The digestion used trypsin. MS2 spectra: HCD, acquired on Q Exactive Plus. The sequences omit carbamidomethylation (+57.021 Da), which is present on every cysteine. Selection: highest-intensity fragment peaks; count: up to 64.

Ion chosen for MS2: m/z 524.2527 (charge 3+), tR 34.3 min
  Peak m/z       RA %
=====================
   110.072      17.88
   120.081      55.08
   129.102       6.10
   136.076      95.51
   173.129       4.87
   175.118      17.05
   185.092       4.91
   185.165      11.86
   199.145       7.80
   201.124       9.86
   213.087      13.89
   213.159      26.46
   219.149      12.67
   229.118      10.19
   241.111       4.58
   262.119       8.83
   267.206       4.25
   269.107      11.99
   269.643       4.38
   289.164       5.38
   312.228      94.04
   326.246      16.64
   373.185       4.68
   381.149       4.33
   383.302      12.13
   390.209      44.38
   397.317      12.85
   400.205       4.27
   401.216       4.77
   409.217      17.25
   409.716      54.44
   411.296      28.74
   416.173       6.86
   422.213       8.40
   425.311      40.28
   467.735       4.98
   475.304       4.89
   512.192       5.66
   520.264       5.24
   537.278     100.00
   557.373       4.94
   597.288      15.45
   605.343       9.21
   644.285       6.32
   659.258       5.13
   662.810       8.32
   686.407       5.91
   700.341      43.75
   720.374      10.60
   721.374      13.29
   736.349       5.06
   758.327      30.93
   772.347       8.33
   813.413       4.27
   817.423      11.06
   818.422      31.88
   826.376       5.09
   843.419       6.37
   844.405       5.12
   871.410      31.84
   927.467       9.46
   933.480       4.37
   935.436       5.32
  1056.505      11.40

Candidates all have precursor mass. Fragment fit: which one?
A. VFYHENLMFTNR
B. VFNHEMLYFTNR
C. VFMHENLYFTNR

C. Per candidate, the matched b and y ions number 6 for A, 10 for B and 13 for C.

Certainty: 0.99
Matched peaks: 110.072 H immonium; 120.081 F immonium; 136.076 Y immonium; 175.118 y1; 219.149 a2; 241.111 internal-MH-CO; 269.107 internal-MH; 289.164 y2; 373.185 y3-NH3; 381.149 internal-HEN; 390.209 y3; 416.173 internal-FMH; 512.192 internal-MHEN; 537.278 y4; 597.288 y9 2+; 644.285 b5; 662.810 y10 2+; 700.341 y5; 736.349 y11 2+; 758.327 b6; 843.419 a7; 871.410 b7; 927.467 y7; 1056.505 y8